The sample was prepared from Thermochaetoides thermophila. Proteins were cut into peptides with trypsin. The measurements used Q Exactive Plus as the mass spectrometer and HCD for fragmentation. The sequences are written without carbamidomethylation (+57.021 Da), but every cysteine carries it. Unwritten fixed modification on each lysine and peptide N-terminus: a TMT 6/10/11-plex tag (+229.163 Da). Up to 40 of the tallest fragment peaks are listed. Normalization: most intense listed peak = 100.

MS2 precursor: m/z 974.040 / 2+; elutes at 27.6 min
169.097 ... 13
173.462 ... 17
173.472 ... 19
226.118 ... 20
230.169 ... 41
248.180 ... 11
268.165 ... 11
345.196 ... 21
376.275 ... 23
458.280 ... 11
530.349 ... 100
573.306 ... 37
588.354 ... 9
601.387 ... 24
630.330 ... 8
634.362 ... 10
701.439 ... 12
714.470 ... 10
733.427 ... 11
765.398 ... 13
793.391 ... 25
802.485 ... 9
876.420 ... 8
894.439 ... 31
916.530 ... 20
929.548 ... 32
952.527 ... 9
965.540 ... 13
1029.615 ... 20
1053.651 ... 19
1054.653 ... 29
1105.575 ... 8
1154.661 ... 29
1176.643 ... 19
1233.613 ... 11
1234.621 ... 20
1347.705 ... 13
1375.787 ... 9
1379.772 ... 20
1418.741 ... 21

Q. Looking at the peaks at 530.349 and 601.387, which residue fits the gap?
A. They sit 71.038 apart, and that matches alanine (A) (residue mass 71.037).

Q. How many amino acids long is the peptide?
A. It contains 14 residues.

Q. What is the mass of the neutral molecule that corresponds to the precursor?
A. 1946.065 Da [(m/z − 1.00728) × 2].

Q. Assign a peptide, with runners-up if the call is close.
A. DIDGYTPLELAPGK
Posterior probability: 99%

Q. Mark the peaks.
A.
169.10	internal AP
226.12	internal APG
230.17	tag ion
345.20	b1
376.28	y1
458.28	b2
530.35	y3
573.31	b3
601.39	y4
630.33	b4
714.47	y5
765.40	a5
793.39	b5
876.42	b6-H2O
894.44	b6
1053.65	y8
1233.61	b9

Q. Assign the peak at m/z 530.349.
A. That peak, m/z 530.349, is y3: the last 3 residues (PGK), charge 1+.

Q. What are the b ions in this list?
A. b1, b2, b3, b4, b5, b6 and b9.

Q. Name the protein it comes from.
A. Putative proteasome regulatory protein (CTHT_0008900, G0S065, Chaetomium thermophilum), residues 208 to 221.